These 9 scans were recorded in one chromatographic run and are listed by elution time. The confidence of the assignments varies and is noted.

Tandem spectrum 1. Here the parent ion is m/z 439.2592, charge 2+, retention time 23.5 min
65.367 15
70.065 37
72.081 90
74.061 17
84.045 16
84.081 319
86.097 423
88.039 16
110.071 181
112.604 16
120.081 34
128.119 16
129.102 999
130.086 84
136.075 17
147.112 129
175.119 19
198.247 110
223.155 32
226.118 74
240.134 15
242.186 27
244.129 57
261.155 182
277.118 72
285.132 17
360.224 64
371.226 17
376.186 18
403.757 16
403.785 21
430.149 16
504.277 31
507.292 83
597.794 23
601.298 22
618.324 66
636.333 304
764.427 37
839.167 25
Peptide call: LKEFVNK - firm
Chemical formula: C41H68N10O11
Theoretical neutral mass: 876.5069 Da
Bonds covered: 6 of 6
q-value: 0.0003
Protein: Hsp90 chaperone protein kinase-targeting subunit (G4LZY4)
Stretches of unproven order: none
Peak assignments: 72.081: immonium V | 84.045: immonium E-H2O | 84.081: immonium K-NH3 | 86.097: immonium L/I | 120.081: immonium F | 129.102: y1-H2O+ | 130.086: y1-NH3+ | 147.112: y1+ | 242.186: b2+ | 244.129: y2-NH3+ | 261.155: y2+ | 277.118: EF internal | 360.224: y3+ | 371.226: b3+ | 376.186: EFV internal | 504.277: KEFV internal | 507.292: y4+ | 618.324: y5-H2O+ | 636.333: y5+ | 764.427: y6+

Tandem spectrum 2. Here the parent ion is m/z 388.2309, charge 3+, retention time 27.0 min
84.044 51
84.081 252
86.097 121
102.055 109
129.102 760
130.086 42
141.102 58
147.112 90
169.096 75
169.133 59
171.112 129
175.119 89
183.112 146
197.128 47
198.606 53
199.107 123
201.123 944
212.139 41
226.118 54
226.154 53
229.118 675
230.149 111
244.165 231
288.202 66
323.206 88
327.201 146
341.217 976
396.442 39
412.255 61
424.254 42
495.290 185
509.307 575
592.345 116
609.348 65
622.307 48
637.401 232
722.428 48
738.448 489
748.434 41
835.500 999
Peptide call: VEVPTKPAPPK - firm
Chemical formula: C54H91N13O15
Theoretical neutral mass: 1161.6758 Da
Bonds covered: 9 of 10
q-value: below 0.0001
Stretches of unproven order: V1-E2
Peak assignments: 84.044: immonium E-H2O | 84.081: immonium K-NH3 | 102.055: immonium E | 129.102: y1-H2O+ | 130.086: y1-NH3+ | 141.102: PA-CO internal | 147.112: y1+ | 169.096: PA internal | 169.133: VP-CO internal | 171.112: y3++ | 197.128: VP internal | 199.107: PT internal | 201.123: a2+ | 212.139: TK-H2O internal | 226.154: y2-H2O+ | 229.118: b2+ | 230.149: TK internal | 244.165: y2+ | 323.206: y3-H2O+ | 327.201: PTK internal | 341.217: y3+ | 412.255: y4+ | 424.254: PTKP internal | 495.290: PTKPA internal | 509.307: y5+ | 592.345: PTKPAP internal | 637.401: y6+ | 738.448: y7+ | 835.500: y8+

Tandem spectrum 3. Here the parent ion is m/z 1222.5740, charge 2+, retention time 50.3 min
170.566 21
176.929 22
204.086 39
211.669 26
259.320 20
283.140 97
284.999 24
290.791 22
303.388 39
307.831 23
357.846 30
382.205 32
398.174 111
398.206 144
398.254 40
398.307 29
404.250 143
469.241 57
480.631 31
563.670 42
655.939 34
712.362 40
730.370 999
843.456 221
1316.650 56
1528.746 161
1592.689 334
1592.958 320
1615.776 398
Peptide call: GSESSPNAVSPDTASVDIPNDGLSK - good
Chemical formula: C100H162N28O43
Theoretical neutral mass: 2443.1351 Da
Bonds covered: 5 of 24
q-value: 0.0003
Protein: Transmembrane protein (A0A3Q0KSY7)
Stretches of unproven order: G1-V9, P11-D17, P19-D21, G22-K25
Peak assignments: 283.140: PNA internal | 382.205: PNAV internal | 404.250: y4+ | 469.241: PNAVS internal | 712.362: y7-H2O+ | 730.370: y7+ | 843.456: y8+ | 1528.746: y15+ | 1615.776: y16+

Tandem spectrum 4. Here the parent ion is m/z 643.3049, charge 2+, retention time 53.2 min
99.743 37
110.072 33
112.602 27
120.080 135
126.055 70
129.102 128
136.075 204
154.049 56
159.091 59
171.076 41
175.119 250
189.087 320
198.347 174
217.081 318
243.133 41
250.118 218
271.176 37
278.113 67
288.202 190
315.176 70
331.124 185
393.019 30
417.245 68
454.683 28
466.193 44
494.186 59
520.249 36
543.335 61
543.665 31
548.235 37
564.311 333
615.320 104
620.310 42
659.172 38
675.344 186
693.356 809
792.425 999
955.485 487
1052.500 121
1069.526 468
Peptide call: SENYVEFELR - firm
Chemical formula: C57H84N14O20
Theoretical neutral mass: 1284.5986 Da
Bonds covered: 8 of 9
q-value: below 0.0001
Protein: Ceramidase (A0A3Q0KUG7)
Stretches of unproven order: S1-E2
Peak assignments: 120.080: immonium F | 136.075: immonium Y | 175.119: y1+ | 189.087: a2+ | 217.081: b2+ | 243.133: EL internal | 250.118: NY-CO internal | 271.176: y2-NH3+ | 278.113: NY internal | 288.202: y2+ | 331.124: b3+ | 417.245: y3+ | 466.193: a4+ | 494.186: b4+ | 564.311: y4+ | 675.344: y5-H2O+ | 693.356: y5+ | 792.425: y6+ | 955.485: y7+ | 1052.500: y8-NH3+ | 1069.526: y8+

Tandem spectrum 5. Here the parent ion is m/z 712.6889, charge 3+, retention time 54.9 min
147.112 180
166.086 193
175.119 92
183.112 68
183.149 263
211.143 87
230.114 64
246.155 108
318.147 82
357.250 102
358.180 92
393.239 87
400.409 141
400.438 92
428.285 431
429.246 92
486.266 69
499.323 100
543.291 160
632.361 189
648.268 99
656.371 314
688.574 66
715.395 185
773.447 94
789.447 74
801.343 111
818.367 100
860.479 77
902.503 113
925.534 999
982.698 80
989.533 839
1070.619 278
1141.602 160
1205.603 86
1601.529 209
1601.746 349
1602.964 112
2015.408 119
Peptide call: VM[Oxidation]AENSLGLSEPLM[Oxidation]TSSPIK - good
Chemical formula: C90H154N22O33S2
Theoretical neutral mass: 2135.0490 Da
Bonds covered: 8 of 19
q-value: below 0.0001
Stretches of unproven order: V1-A3, E4-S6, L7-G8, S10-E11, P12-M14, T15-S17, P18-I19
Peak assignments: 147.112: y1+ | 183.112: b2-CH4SO+ | 318.147: b3+ | 357.250: y3+ | 358.180: PLM[Oxidation] internal | 486.266: y9-H2O++ | 632.361: y6+ | 648.268: b6+ | 715.395: y7-CH4SO+ | 801.343: b8-NH3+ | 818.367: b8+ | 925.534: y9-CH4SO+ | 989.533: y9+ | 1141.602: y11-CH4SO+ | 1205.603: y11+

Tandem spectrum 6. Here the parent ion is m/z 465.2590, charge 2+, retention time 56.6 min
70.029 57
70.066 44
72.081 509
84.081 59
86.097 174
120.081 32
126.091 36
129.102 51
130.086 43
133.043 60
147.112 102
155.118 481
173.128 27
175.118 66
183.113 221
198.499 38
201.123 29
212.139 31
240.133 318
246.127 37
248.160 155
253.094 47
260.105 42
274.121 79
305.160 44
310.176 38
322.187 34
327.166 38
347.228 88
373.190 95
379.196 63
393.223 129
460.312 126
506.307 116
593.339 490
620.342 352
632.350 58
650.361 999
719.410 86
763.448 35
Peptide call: [Gln->pyro-Glu]-QVVC[Carbamidomethyl]LVTK - firm
Chemical formula: C41H72N10O12S
Theoretical neutral mass: 928.5052 Da
Bonds covered: 6 of 7
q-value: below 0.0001
Protein: glycogenin glucosyltransferase (A0A3Q0KC44)
Stretches of unproven order: Q1-V2
Peak assignments: 72.081: immonium V | 84.081: immonium K-NH3 | 86.097: immonium L/I | 129.102: y1-H2O+ | 130.086: y1-NH3+ | 133.043: immonium C(cam) | 147.112: y1+ | 183.113: a2+ | 248.160: y2+ | 310.176: b3+ | 347.228: y3+ | 373.190: VC[Carbamidomethyl]L internal | 460.312: y4+ | 620.342: y5+ | 719.410: y6+

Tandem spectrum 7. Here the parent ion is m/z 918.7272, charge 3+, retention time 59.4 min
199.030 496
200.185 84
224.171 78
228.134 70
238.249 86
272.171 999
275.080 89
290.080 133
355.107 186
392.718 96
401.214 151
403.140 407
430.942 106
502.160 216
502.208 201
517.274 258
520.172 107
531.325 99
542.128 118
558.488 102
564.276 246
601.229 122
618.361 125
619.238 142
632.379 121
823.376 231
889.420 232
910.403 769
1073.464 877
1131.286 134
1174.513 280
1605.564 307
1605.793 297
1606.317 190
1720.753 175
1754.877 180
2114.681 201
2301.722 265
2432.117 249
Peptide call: ETC[Carbamidomethyl]EVIFDNETNQTYSC[Carbamidomethyl]VYEPR - good
Chemical formula: C116H172N30O44S2
Theoretical neutral mass: 2753.1585 Da
Bonds covered: 9 of 21
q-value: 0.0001
Stretches of unproven order: E1-E4, I6-Q13, C17-V18, P21-R22
Peak assignments: 272.171: y2+ | 290.080: C[Carbamidomethyl]E internal | 401.214: y3+ | 502.160: b4-H2O+ | 520.172: b4+ | 564.276: y4+ | 601.229: b5-H2O+ | 619.238: b5+ | 823.376: y6+ | 910.403: y7+ | 1073.464: y8+ | 1174.513: y9+
Likely also present: NC[Carbamidomethyl]QVIAC[Carbamidomethyl]STDSQYSHLAWDNLDR (3+, m/z 918.40): 275.080: b2+ | 403.140: b3+ | 502.208: b4+ | 517.274: y4+ | 889.420: y7+

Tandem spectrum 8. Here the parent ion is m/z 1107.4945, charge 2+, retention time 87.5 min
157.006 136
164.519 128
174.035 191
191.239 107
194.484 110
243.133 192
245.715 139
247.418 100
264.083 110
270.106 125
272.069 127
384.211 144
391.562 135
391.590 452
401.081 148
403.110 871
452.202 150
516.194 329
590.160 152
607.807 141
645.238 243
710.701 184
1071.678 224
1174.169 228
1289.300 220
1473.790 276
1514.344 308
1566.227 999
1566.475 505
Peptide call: [Gln->pyro-Glu]-QC[Carbamidomethyl]MLEILDTAGTEQFTAM[Oxidation]R - tentative
Peak assignments: 272.069: b2+ | 403.110: b3+ | 516.194: b4+ | 645.238: b5+

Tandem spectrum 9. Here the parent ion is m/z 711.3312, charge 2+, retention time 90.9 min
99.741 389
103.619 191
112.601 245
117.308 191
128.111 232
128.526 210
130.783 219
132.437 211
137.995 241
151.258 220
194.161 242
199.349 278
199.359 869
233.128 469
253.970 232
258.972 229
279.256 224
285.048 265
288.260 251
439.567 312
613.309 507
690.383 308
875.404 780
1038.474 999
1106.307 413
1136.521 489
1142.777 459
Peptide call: [Acetyl]-MLPYFDYQFR - good
Chemical formula: C69H92N14O17S
Theoretical neutral mass: 1420.6486 Da
Bonds covered: 3 of 9
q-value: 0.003
Protein: Rab-related GTP-binding protein (G4VK66)
Stretches of unproven order: M1-P3, F5-D6, Y7-R10
Peak assignments: 613.309: y4+ | 875.404: y6+ | 1038.474: y7+

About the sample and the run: This sample is of Schistosoma mansoni origin. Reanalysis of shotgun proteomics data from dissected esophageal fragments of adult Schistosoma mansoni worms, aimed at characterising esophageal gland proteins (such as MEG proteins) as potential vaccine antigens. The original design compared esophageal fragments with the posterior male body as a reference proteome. Experimental condition: material: esophageal fragment of adult worm; time: adult, 45 days after mouse infection. The peptides come from proteins digested with trypsin. The instrument in this experiment was Q Exactive HF.